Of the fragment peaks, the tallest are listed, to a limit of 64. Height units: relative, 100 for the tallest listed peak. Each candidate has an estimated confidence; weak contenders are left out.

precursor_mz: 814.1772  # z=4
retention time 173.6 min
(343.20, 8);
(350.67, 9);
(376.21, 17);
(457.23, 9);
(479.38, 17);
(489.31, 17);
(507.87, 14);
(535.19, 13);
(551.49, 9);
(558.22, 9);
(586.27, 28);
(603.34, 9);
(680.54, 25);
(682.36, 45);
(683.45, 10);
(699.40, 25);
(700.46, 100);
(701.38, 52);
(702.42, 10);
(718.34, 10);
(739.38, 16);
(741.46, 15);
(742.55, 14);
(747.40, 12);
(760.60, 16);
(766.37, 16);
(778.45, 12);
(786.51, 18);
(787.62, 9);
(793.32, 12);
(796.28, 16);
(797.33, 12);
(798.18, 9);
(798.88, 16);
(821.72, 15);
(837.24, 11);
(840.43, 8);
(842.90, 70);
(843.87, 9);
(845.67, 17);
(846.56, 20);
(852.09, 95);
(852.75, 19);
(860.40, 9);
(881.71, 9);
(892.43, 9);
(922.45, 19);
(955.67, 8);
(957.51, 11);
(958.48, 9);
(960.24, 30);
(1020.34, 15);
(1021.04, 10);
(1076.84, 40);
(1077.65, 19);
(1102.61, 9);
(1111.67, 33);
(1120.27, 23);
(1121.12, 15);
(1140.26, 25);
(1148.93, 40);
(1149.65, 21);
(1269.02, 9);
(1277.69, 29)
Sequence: [+229.1629]-IIIFEQENFQGHSHELSGPC[+57.0215]PNLK[+229.1629] at M+1
Certainty: highly likely
Formula: C140[13C]8H228N36[15N]2O42S; Matched intensity: 43%; Cleavages seen: 13 of 23; Neutral mass: 3252.680 Da (M+1 peak)
Peak annotations: 343.20 b(1), 376.21 y(1), 479.38 y(6)++, 489.31 y(2), 507.87 y(7)++, 551.49 b(3)-H2O or y(8)++, 603.34 y(3), 682.36 y(4)-H2O or b(9)++, 700.46 y(4), 701.38 y(4) M+1, 852.09 b(20)+++, 860.40 y(5), 881.71 y(14)++, 955.67 b(14)++ or b(6)-H2O, 957.51 y(6), 1020.34 b(15)++, 1076.84 b(16)++, 1102.61 b(7), 1120.27 b(17)++, 1148.93 b(18)++, 1269.02 y(20)++

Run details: This sample is of Mus musculus origin. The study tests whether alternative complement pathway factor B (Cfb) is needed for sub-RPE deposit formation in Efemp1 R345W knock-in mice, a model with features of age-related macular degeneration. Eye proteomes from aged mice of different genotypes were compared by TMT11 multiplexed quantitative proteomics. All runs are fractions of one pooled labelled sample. Cleaved with trypsin. The measurements used Orbitrap Fusion Lumos as the mass spectrometer and CID for fragmentation. Expect fragment mass errors of up to 0.5 m/z.